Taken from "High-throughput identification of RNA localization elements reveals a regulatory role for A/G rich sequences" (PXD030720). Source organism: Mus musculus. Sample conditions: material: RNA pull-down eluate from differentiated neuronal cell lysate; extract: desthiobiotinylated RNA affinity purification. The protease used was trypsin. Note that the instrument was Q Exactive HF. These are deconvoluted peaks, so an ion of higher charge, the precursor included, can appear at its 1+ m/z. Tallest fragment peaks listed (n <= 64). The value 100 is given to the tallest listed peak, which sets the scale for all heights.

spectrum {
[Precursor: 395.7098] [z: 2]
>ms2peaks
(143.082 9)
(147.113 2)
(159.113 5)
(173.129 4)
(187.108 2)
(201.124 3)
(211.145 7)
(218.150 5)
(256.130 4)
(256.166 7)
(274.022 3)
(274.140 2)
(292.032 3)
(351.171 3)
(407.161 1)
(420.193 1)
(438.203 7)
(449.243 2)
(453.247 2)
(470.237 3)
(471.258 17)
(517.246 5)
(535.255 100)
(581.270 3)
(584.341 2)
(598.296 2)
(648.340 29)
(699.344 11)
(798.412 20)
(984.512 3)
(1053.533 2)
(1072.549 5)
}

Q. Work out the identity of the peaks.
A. y1 +K (147.113) | y3 +M[Oxidation]G (351.171) | y4 +S (438.203) | y5 +P (535.255) | y6 +L (648.340) | b2 +AA (143.082) | b3 +L (256.166) | y2-NH3 (187.108) | y4-H2O (420.193) | y5-CH4SO (471.258) | y5-H2O (517.246) | y6-CH4SO (584.341) | int LP (211.145)

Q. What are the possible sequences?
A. {"AALPSM[Oxidation]GK": "confident, 99%"}

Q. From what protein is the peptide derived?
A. IgE-binding protein (Iap, P03975), residues 278 to 285; the same sequence is also encoded elsewhere (other genes: 2).